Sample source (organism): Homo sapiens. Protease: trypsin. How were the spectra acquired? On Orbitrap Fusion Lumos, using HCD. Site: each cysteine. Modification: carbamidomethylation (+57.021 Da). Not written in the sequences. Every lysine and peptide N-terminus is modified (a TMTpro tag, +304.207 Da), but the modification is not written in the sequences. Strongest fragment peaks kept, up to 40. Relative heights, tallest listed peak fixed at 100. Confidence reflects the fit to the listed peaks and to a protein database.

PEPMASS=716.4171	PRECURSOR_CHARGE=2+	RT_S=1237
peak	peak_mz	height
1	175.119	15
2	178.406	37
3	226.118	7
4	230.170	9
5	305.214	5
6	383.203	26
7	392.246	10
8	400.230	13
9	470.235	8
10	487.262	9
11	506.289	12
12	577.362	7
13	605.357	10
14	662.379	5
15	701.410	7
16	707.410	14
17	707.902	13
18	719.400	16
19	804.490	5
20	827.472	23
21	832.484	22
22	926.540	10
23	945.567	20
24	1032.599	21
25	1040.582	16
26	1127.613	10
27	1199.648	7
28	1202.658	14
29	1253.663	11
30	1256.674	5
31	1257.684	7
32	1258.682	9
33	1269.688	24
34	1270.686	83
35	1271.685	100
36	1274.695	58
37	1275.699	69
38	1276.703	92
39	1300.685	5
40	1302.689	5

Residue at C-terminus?
R = arginine.

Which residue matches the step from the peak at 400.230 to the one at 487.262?
Delta = 87.032; match: serine (S) (residue mass 87.032).

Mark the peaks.
175.12: y1 +R | 400.23: y3 +PQ | 487.26: y4 +S | 827.47: y8 | 926.54: y9 +V | 1040.58: y10 +N | 392.25: b1 +S | 506.29: b2 +N | 605.36: b3 +V | 662.38: b4 +G | 719.40: b5 +G | 832.48: b6 +L | 945.57: b7 +L | 1032.60: b8 +S | 383.20: y3-NH3 | 470.24: y4-NH3 | 577.36: a3 | 804.49: a6 | 707.41: precursor-H2O²⁺ | 707.90: precursor-NH3²⁺ | 305.21: cleaved tag

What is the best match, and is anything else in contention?
SNVGGLLSPQR
Match confidence: high
Close rivals: nothing close

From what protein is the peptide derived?
Protein phosphatase EYA3 (EYA3, Q99504), residues 431 to 441.